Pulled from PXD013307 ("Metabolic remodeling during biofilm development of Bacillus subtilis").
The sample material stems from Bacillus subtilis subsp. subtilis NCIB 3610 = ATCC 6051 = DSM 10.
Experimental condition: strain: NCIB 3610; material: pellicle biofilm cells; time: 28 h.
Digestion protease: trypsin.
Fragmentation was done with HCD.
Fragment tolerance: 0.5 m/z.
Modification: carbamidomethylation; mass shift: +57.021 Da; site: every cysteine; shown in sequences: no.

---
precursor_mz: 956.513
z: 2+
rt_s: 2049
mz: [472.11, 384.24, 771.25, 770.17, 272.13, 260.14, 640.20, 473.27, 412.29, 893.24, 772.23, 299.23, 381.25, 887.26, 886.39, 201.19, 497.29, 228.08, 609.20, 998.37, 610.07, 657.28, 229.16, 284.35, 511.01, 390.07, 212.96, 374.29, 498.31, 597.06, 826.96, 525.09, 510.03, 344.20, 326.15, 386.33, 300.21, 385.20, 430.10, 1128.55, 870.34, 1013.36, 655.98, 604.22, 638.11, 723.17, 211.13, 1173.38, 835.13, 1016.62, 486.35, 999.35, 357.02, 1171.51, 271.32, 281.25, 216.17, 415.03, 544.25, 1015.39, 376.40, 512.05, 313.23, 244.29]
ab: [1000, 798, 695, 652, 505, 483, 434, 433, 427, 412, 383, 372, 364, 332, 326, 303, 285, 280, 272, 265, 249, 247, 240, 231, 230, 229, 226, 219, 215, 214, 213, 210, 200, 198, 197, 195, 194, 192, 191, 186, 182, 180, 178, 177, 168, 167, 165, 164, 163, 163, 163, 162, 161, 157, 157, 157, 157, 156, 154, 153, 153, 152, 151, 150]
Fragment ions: 260.14 = y2+; 472.11 = y4+; 609.20 = y5+; 723.17 = y6+; 886.39 = y7+; 1015.39 = y8+; 1171.51 = y10+; 228.08 = b2+; 299.23 = b3+; 412.29 = b4+; 525.09 = b5+; 640.20 = b6+; 211.13 = b2-NH3+; 281.25 = b3-H2O+; 271.32 = a3+; 384.24 = a4+; 497.29 = a5+; 473.27 = y4+ M+1
Peptide call: KVAIIDTGVEYNHPDLK
Estimated confidence: 99%
Modified residues: none | Theoretical neutral mass: 1911.0102 Da | Explained intensity: 37% | Protein match: Minor extracellular protease Vpr (vpr, P29141) | Termini: one end was not made by the enzyme | Order not fixed by the main ion series: K1-V2, G8-V9, P14-D15, L16-K17